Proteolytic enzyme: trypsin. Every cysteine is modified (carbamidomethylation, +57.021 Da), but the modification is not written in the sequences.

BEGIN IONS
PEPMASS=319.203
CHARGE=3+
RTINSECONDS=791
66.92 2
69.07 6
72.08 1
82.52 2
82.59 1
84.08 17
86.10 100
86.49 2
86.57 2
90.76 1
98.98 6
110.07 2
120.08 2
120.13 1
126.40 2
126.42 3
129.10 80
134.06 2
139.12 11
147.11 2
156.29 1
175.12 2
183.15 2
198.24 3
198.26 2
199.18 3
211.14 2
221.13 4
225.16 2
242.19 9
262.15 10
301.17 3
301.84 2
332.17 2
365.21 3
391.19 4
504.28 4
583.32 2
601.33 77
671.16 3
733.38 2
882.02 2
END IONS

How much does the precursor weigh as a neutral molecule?
Subtract 1.00728 from the m/z and multiply the result by 3: 954.587 Da.

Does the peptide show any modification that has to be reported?
None.

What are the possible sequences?
- ILKPLESR | confident, 99%

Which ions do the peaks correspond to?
[(86.10, "immonium L/I"), (601.33, "y5"), (84.08, "immonium K-NH3"), (262.15, "y2"), (242.19, "internal-LK"), (504.28, "y4"), (391.19, "y3"), (199.18, "a2"), (365.21, "y6++"), (301.17, "y5++"), (175.12, "y1"), (583.32, "y5-H2O"), (183.15, "internal-PL-CO"), (211.14, "internal-PL")]

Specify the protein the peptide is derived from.
L-2,4-diaminobutyrate decarboxylase (SMACR_03218, A0A8S9A2H7), residues 22 to 29.

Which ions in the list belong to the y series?
y1, y2, y3, y4, y5 and y6.